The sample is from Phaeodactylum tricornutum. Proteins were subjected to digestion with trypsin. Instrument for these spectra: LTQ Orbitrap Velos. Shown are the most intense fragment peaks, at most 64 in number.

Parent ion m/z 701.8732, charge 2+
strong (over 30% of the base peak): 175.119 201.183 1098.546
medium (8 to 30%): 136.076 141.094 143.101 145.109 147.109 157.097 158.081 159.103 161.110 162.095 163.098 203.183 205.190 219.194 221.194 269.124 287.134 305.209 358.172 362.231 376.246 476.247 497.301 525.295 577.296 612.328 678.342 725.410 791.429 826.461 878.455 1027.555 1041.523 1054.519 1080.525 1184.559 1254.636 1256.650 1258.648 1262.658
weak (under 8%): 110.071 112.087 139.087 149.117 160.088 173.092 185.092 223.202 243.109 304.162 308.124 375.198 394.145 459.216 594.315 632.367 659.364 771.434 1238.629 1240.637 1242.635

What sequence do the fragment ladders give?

The precursor, m/z 701.8732 with charge state 2+, has neutral mass 1401.732 Da.

y ladder, starting at 19.018 for water plus a proton, read from the C-terminus:
y1 175.119: +156.101 = R
y2 304.162: +129.043 = E
y3 375.198: +71.036 = A
y4 476.247: +101.049 = T
y5 577.296: +101.049 = T
y6 678.342: +101.046 = T
y7 791.429: +113.087 = L/I
y8 878.455: +87.026 = S
y9 1041.523: +163.068 = Y
Going from the last y ion to the whole peptide (MH+): 361.22 = G with the terminal +304.21

Reading the b ions from the N-terminus, with a proton (1.007) as the start:
b1 362.231: +361.224 = G with the terminal +304.21
b2 525.295: +163.064 = Y
b3 612.328: +87.033 = S
b4 725.410: +113.082 = L/I
b5 826.461: +101.051 = T

The assignment is (+304.21)-GYSLTTTAER, and calculation gives its mass as 1401.741 Da. The steps do not tell L from I, so the letters chosen there are not shown by the ladders.

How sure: 0.99
Fragment assignments: imm(R-NH3) = 112.087, imm(Y) = 136.076, y1 = 175.119, y2-NH3 = 287.134, y2 = 304.162, y3-NH3 = 358.172, b1 = 362.231, y3 = 375.198, y4-NH3 = 459.216, y4 = 476.247, a2 = 497.301, b2 = 525.295, y5 = 577.296, b3-H2O = 594.315, b3 = 612.328, y6 = 678.342, b4 = 725.410, y7 = 791.429, b5 = 826.461, y8 = 878.455, y9 = 1041.523